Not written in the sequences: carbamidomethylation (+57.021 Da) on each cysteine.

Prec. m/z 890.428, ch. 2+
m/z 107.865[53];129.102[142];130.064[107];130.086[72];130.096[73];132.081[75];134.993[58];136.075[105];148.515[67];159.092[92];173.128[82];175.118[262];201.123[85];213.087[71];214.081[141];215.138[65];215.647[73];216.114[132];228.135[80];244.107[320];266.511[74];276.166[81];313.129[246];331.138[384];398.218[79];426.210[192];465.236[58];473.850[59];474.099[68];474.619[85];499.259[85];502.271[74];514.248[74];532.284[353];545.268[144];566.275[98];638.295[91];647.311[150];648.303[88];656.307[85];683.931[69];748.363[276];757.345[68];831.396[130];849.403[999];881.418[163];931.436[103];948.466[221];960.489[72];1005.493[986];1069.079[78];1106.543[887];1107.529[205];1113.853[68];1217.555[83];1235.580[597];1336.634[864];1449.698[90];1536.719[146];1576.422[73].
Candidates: {"GWSLTETGVTTDQQTR": 0.99}
Chemical formula: C74H118N22O29
Theoretical neutral mass: 1778.8435 Da
Precursor neutral mass: 1778.841 Da
What each peak is: Imm-W at 159.092, int. SL-CO at 173.128, y1 at 175.118, int. SL at 201.123, int. LT at 215.138, a2 at 216.114, b2 at 244.107, y2 at 276.166, b3-H2O at 313.129, b3 at 331.138, b4-H2O at 426.210, y4 at 532.284, b5 at 545.268, y5 at 647.311, b6-H2O at 656.307, y6 at 748.363, b7-H2O at 757.345, y7-H2O at 831.396, y7 at 849.403, prec-H2O++ at 881.418, b9 at 931.436, y8 at 948.466, y9 at 1005.493, y10 at 1106.543, y11-H2O at 1217.555, y11 at 1235.580, y12 at 1336.634, y13 at 1449.698

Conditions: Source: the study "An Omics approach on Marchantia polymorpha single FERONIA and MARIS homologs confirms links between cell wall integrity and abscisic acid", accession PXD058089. The sample comes from Marchantia polymorpha. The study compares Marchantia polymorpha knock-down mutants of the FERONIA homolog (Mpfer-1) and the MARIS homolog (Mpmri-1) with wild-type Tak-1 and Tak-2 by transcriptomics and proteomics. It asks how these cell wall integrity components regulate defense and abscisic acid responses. Experimental condition: run type: fraction series; material: thallus with rhizoids; pooled conditions: Tak-1, Tak-2, Mpfer-1, Mpmri-1; extract: strong cation exchange fractionation; fraction: SCX fraction 7. The proteins underwent trypsin digestion. Peptides were fragmented with HCD and the spectra were recorded on Q Exactive Plus.